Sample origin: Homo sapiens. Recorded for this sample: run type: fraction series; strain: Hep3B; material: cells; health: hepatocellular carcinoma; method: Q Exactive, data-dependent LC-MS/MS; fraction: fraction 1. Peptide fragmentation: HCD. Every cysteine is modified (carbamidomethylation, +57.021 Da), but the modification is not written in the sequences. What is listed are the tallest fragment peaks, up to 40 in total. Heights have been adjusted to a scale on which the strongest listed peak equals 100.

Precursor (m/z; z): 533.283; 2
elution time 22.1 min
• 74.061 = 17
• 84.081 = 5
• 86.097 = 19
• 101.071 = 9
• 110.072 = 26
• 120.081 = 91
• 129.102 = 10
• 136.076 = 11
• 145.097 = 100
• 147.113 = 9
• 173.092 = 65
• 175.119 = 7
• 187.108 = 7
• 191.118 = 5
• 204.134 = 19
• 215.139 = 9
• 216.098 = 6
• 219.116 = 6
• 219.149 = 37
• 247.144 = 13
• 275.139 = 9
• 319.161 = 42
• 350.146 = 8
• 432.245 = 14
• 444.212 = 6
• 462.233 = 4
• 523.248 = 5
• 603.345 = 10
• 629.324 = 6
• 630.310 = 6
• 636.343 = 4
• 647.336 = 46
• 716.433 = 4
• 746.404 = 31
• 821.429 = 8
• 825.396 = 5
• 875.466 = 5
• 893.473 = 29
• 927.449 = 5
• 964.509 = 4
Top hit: TAFVNTLN(deam)GK, 99%
Elemental formula: C47H76N12O16
Explained intensity: 83%
Bonds covered: 8 of 9
Measured neutral mass: 1064.551 Da
Stretches of unproven order: N5-T6
Ion assignments:
74.061 → a1
84.081 → Imm-K-NH3
86.097 → Imm-L/I
120.081 → Imm-F
129.102 → y1-H2O
145.097 → a2
147.113 → y1
173.092 → b2
187.108 → y2-NH3
204.134 → y2
215.139 → int(TL)
216.098 → int(NT)
219.149 → int(FV-CO)
247.144 → int(FV)
319.161 → y3
432.245 → y4
444.212 → int(NTLN(deam))
462.233 → int(FVNT)
629.324 → y6-H2O
630.310 → y6-NH3
647.336 → y6
746.404 → y7
875.466 → y8-H2O
893.473 → y8
964.509 → y9